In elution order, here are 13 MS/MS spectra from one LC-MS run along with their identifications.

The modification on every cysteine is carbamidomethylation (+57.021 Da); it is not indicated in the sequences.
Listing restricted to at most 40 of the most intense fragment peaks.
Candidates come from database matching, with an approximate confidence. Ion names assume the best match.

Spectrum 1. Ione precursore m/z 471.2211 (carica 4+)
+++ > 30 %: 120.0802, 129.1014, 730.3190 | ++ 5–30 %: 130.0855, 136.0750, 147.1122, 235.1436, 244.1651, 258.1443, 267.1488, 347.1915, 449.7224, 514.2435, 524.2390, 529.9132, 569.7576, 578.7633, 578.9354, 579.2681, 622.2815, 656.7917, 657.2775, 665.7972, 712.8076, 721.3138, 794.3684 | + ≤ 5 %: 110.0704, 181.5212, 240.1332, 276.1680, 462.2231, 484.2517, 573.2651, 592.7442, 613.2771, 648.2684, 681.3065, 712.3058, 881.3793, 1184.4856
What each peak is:
147.11  y1 +K
347.19  y3 +AE
484.25  y4 +H
449.72  y7 2+ +ERE
514.24  y8 2+ +E
578.76  y9 2+ +E
622.28  y10 2+ +S
665.80  y11 2+ +S
730.32  y12 2+ +E
794.37  y13 2+ +K
529.91  y13 3+
578.94  y14 3+ +F
129.10  y1-H2O
130.09  y1-NH3
258.14  y2-H2O
569.76  y9-H2O 2+
613.28  y10-H2O 2+
656.79  y11-H2O 2+
657.28  y11-NH3 2+
721.31  y12-H2O 2+
267.15  a2
110.07  imm. H
120.08  imm. F
579.27  y14 3+ M+1
Peptide: FFKESSEEEREHAEK, probability 99%

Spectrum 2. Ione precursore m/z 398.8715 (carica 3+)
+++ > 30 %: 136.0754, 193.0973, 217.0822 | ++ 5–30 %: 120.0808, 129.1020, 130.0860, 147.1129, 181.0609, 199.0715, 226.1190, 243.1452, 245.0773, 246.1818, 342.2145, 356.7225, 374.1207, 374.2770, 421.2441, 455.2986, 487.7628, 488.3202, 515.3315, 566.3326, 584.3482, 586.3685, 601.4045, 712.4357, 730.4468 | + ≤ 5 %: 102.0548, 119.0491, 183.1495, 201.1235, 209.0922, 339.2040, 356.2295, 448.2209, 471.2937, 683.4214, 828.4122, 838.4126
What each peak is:
147.11  y1 +K
246.18  y2 +V
374.28  y3 +K
488.32  y4 +N
601.40  y5 +L
730.45  y6 +E
487.76  y8 2+ +DE
129.10  y1-H2O
130.09  y1-NH3
471.29  y4-NH3
712.44  y6-H2O
356.72  y6-H2O 2+
421.24  y7-H2O 2+
193.10  a2
217.08  DE-CO internal
243.15  NK internal
245.08  DE internal
342.21  NKV internal
356.23  LNK internal
374.12  DEE internal
455.30  LNKV internal
102.05  imm. E
136.08  imm. Y
Peptide: GYDEELNKVK, probability 99%

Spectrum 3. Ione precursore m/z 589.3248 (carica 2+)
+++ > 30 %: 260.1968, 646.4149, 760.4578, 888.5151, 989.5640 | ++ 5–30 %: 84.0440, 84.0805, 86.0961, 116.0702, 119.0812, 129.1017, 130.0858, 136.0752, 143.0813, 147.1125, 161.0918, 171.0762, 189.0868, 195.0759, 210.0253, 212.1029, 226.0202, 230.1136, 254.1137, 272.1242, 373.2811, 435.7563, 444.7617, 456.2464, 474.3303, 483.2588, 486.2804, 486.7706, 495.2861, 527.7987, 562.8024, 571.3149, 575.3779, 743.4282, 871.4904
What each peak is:
147.11  y1 +K
260.20  y2 +L
373.28  y3 +I
474.33  y4 +T
575.38  y5 +T
646.41  y6 +A
760.46  y7 +N
888.52  y8 +Q
444.76  y8 2+
989.56  y9 +T
495.29  y9 2+
189.09  b2 +ST
129.10  y1-H2O
130.09  y1-NH3
743.43  y7-NH3
871.49  y8-NH3
435.76  y8-H2O 2+
486.28  y9-H2O 2+
486.77  y9-NH3 2+
171.08  b2-H2O
272.12  b3-H2O
161.09  a2
212.10  TQ-H2O internal
230.11  TQ internal
84.04  imm. Q-NH3
84.08  imm. K-NH3
86.10  imm. L/I
Peptide: STTQNATTILK, probability 99%

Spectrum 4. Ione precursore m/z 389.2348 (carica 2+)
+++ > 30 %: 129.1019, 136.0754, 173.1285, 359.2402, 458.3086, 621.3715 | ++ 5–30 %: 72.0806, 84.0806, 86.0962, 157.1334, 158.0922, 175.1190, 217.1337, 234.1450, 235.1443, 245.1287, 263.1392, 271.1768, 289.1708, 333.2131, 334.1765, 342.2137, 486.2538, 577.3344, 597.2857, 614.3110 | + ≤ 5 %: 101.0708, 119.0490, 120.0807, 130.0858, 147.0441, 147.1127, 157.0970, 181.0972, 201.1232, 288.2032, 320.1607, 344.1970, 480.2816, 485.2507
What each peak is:
175.12  y1 +R
288.20  y2 +I
359.24  y3 +A
458.31  y4 +V
621.37  y5 +Y
157.10  b2 +GV
320.16  b3 +Y
158.09  y1-NH3
271.18  y2-NH3
342.21  y3-NH3
129.10  a2
235.14  VY-CO internal
263.14  VY internal
334.18  YVA internal
72.08  imm. V
86.10  imm. L/I
136.08  imm. Y
Peptide: GVYVAIR, probability 99%

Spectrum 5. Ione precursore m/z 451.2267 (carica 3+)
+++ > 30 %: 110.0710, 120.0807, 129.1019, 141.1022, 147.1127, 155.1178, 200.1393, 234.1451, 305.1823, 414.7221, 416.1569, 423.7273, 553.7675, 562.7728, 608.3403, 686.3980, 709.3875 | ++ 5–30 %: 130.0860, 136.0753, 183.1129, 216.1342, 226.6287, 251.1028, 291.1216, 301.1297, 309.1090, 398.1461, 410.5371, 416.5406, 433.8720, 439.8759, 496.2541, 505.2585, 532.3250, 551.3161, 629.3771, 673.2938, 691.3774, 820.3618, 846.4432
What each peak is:
147.11  y1 +K
234.15  y2 +S
305.18  y3 +A
226.63  y4 2+ +F
551.32  y5 +V
608.34  y6 +G
709.39  y7 +T
846.44  y8 +H
423.73  y8 2+
505.26  y9 2+ +Y
562.77  y10 2+ +D
129.10  y1-H2O
130.09  y1-NH3
216.13  y2-H2O
691.38  y7-H2O
414.72  y8-H2O 2+
496.25  y9-H2O 2+
553.77  y10-H2O 2+
200.14  a2
301.13  YH internal
416.16  DYH internal
110.07  imm. H
120.08  imm. F
136.08  imm. Y
Peptide: NIDYHTGVFASK, probability 99%

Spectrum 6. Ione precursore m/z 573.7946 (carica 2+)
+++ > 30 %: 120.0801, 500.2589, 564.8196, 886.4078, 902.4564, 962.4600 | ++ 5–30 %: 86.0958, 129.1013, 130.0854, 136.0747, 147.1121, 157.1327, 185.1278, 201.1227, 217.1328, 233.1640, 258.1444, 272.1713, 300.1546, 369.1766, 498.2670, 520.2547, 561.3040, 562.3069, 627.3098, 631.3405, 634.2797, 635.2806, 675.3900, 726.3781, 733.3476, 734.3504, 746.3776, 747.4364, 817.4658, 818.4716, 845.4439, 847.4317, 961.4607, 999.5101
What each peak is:
147.11  y1 +K
631.34  y5
845.44  y7 +VD
902.46  y8 +G
999.51  y9 +P
500.26  y9 2+
129.10  y1-H2O
130.09  y1-NH3
258.14  y2-NH3
217.13  a2
369.18  PGVD internal
86.10  imm. L/I
120.08  imm. F
Peptide: FPGVDNELQK, probability 99%
Apparently also in the isolation window: AIDLVDEAGSR/2 at m/z 573.29, with b2 185.13, b3 300.15, y6 634.28, y7 733.35, y9 961.46

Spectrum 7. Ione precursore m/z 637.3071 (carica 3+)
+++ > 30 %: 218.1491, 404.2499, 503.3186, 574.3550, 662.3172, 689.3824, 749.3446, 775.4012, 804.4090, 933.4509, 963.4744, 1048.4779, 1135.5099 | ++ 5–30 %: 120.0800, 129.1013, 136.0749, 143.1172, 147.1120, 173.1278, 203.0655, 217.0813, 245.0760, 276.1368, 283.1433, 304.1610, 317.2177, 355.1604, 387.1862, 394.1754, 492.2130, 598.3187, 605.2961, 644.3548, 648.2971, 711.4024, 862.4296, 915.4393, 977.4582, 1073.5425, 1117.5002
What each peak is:
147.11  y1 +K
218.15  y2 +A
317.22  y3 +V
404.25  y4 +S
503.32  y5 +V
574.36  y6 +A
689.38  y7 +D
804.41  y8 +D
933.45  y9 +E
1048.48  y10 +D
1135.51  y11 +S
276.14  b2 +M[+15.9949]K
492.21  b4 +SE
605.30  b5 +L
662.32  b6 +G
775.40  b7 +L
862.43  b8 +S
977.46  b9 +D
129.10  y1-H2O
915.44  y9-H2O
1117.50  y11-H2O
598.32  b6-CH4SO
711.40  b7-CH4SO
203.07  SD internal
217.08  SE internal
245.08  DE internal
387.19  SELG internal
Peptide: M[+15.9949]KSELGLSDEDDAVSVAK, probability 99%

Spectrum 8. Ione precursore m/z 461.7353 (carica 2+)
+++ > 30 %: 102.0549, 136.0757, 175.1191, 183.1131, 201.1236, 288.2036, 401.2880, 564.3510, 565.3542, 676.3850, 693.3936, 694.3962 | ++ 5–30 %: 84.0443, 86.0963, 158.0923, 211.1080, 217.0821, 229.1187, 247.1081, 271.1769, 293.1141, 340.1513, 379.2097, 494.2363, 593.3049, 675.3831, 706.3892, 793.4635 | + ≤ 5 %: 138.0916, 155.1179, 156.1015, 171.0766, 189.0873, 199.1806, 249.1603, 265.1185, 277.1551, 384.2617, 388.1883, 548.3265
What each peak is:
175.12  y1 +R
379.21  y3 +GF
494.24  y4 +D
593.30  y5 +V
706.39  y6 +I
217.08  b2 +TD
158.09  y1-NH3
189.09  a2
86.10  imm. L/I
Peptide: TDIVDGFR, probability 99%

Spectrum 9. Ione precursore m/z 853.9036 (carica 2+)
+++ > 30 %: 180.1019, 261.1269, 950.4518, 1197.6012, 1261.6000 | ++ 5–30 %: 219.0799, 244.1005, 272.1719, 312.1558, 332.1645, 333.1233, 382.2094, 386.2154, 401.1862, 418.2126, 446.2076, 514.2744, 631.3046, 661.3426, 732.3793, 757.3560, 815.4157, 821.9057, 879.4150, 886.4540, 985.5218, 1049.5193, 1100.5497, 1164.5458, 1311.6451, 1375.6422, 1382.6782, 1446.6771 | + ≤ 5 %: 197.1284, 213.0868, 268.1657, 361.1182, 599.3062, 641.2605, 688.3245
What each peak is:
272.17  y2 +PR
386.22  y3 +N
514.27  y4 +Q
661.34  y5 +F
732.38  y6 +A
879.42  y7 +M[+15.9949]
950.45  y8 +A
1049.52  y9 +V
1164.55  y10 +D
1261.60  y11 +P
631.30  y11 2+
1375.64  y12 +N
688.32  y12 2+
1446.68  y13 +A
261.13  b2 +IM[+15.9949]
332.16  b3 +A
446.21  b4 +N
757.36  b7 +PDV
815.42  y7-CH4SO
886.45  y8-CH4SO
985.52  y9-CH4SO
1100.55  y10-CH4SO
1197.60  y11-CH4SO
599.31  y11-CH4SO 2+
1311.65  y12-CH4SO
1382.68  y13-CH4SO
197.13  b2-CH4SO
268.17  b3-CH4SO
382.21  b4-CH4SO
641.26  b6-NH3
418.21  a4
821.91  precursor-CH4SO 2+
213.09  PD internal
219.08  M[+15.9949]A internal
312.16  PDV internal
333.12  M[+15.9949]AN internal
Peptide: IM[+15.9949]ANPDVAM[+15.9949]AFQNPR, probability 99%

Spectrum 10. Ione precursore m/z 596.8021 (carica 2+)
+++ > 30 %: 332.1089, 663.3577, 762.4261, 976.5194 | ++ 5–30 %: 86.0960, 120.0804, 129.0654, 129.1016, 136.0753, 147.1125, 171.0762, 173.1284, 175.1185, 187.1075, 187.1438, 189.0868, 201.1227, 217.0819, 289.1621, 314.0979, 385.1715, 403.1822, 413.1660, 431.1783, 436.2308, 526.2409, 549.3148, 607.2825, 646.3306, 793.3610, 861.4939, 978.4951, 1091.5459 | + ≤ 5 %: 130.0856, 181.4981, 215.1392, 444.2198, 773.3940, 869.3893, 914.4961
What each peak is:
175.12  y1 +R
289.16  y2 +N
436.23  y3 +F
549.31  y4 +I
663.36  y5 +N
762.43  y6 +V
861.49  y7 +V
976.52  y8 +D
1091.55  y9 +D
217.08  b2 +TD
332.11  b3 +D
431.18  b4 +V
646.33  y5-NH3
314.10  b3-H2O
413.17  b4-H2O
189.09  a2
403.18  a4
86.10  imm. L/I
120.08  imm. F
Peptide: TDDVVNIFNR, probability 99%

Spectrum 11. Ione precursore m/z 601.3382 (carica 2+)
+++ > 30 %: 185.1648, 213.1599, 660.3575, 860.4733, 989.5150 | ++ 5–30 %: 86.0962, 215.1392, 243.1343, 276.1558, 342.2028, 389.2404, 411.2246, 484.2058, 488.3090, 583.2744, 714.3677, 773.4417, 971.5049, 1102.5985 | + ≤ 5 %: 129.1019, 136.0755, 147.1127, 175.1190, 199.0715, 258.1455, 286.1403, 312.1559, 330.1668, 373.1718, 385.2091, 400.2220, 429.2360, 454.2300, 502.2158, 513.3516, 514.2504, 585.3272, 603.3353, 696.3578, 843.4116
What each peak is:
147.11  y1 +K
276.16  y2 +E
389.24  y3 +L
488.31  y4 +V
603.34  y5 +D
660.36  y6 +G
773.44  y7 +L
860.47  y8 +S
989.52  y9 +E
1102.60  y10 +I
213.16  b2 +VI
342.20  b3 +E
429.24  b4 +S
714.37  b7 +LGD
129.10  y1-H2O
258.15  y2-H2O
585.33  y5-H2O
971.50  y9-H2O
411.22  b4-H2O
696.36  b7-H2O
185.16  a2
215.14  IE-CO internal
243.13  IE internal
286.14  LGD internal
312.16  IES-H2O internal
330.17  IES internal
373.17  SLGD internal
385.21  LGDV internal
86.10  imm. L/I
Peptide: VIESLGDVLEK, probability 99%

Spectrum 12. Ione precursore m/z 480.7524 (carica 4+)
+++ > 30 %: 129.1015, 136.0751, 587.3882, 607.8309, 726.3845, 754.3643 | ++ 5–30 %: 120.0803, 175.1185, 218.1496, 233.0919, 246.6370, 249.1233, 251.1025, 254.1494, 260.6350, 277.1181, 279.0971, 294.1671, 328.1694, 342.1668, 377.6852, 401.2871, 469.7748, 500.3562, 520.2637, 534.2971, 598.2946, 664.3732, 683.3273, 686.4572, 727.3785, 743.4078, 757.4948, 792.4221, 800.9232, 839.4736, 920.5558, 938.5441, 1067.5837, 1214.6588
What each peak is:
218.15  y2 +AK
598.29  y5 +NEH
726.38  y6 +K
839.47  y7 +L
938.54  y8 +V
469.77  y8 2+
1067.58  y9 +E
534.30  y9 2+
1214.66  y10 +F
607.83  y10 2+
664.37  y11 2+ +L
743.41  y13 2+ +GT
800.92  y14 2+ +D
129.10  a2
249.12  FE-CO internal
251.10  YD-CO internal
277.12  FE internal
279.10  YD internal
120.08  imm. F
136.08  imm. Y
Peptide: GVYDGTLFEVLKNEHAK, probability 99%

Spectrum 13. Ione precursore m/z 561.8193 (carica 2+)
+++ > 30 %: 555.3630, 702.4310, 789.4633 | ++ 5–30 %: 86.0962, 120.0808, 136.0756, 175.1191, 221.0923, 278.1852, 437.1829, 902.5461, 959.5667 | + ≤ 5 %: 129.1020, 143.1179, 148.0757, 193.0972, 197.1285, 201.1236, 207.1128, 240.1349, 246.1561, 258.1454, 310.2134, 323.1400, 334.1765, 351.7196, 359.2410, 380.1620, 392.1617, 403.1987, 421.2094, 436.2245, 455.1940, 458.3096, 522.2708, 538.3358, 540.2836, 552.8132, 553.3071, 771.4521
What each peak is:
175.12  y1 +R
246.16  y2 +A
359.24  y3 +L
458.31  y4 +V
555.36  y5 +P
278.19  y5 2+
702.43  y6 +F
351.72  y6 2+
789.46  y7 +S
902.55  y8 +I
959.57  y9 +G
221.09  b2 +YG
334.18  b3 +I
421.21  b4 +S
538.34  y5-NH3
771.45  y7-H2O
403.20  b4-H2O
193.10  a2
552.81  precursor-H2O 2+
553.31  precursor-NH3 2+
197.13  PV internal
201.12  IS internal
240.13  GIS-H2O internal
258.15  GIS internal
310.21  PVL internal
86.10  imm. L/I
120.08  imm. F
136.08  imm. Y
Peptide: YGISFPVLAR, probability 99%

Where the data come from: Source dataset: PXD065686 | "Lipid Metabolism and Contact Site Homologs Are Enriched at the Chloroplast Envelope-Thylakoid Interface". Sample organism: Lathyrus oleraceus. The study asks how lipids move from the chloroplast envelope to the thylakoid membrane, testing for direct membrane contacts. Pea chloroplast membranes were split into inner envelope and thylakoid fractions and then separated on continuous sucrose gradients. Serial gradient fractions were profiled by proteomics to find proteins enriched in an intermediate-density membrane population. Conditions of this sample: material: chloroplast membrane fraction; extract: sucrose gradient membrane fraction, in-gel tryptic digest. The protease here was trypsin. Analysis was carried out on Orbitrap Eclipse.